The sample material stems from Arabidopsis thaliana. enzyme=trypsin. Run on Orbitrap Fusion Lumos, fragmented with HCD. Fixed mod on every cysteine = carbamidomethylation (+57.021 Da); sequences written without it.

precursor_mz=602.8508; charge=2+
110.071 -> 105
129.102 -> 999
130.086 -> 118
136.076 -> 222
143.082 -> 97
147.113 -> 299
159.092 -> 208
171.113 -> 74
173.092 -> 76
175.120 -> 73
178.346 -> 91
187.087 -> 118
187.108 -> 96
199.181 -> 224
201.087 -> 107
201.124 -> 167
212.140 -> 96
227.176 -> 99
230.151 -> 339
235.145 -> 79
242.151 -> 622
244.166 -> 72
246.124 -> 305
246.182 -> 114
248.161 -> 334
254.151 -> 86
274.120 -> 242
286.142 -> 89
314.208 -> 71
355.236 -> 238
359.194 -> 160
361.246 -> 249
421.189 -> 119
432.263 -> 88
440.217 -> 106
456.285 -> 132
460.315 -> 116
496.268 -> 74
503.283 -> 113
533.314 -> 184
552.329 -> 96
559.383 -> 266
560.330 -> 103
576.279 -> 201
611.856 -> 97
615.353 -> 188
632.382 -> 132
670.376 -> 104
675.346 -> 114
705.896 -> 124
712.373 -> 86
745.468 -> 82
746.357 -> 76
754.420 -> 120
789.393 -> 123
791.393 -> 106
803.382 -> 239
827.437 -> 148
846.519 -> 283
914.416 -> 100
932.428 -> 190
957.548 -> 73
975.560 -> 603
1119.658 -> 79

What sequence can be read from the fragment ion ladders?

The precursor's neutral mass is 1203.687 Da, given m/z 602.8508 and charge 2+.

We read the y series from the C-terminus, starting from water plus a proton (19.018):
y1 147.113: +128.095 = K
y2 246.182: +99.069 = V
y3 432.263: +186.081 = W
y4 533.314: +101.051 = T
y5 632.382: +99.068 = V
y6 745.468: +113.086 = L/I
y7 846.519: +101.051 = T
y8 975.560: +129.041 = E
What is left from the last y ion to MH+: 229.13 = perhaps K + T (order unknown)

Take a proton (1.007) as the start and read the b series from the N-terminus:
b2 230.151: +229.144 = perhaps K + T (order unknown)
b3 359.194: +129.043 = E

Result: (229.144 Da)ETLVTWVK, incomplete where a mass is shown. Mass does not tell L from I, so L stands for either.

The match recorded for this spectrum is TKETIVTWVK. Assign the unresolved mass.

- TK: calculated 229.143, observed 229.144
The peptide's calculated mass is 1203.686 Da.

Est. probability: 99%
Ion assignments:
y1-H2O 129.10
y1-NH3 130.09
y1 147.11
Imm-W 159.09
b2-H2O 212.14
b2 230.15
y2 246.18
TIV internal 314.21
b3 359.19
y3 432.26
y4 533.31
y9++ 552.33
y5-NH3 615.35
y5 632.38
y6 745.47
y7 846.52
y8-H2O 957.55
y8 975.56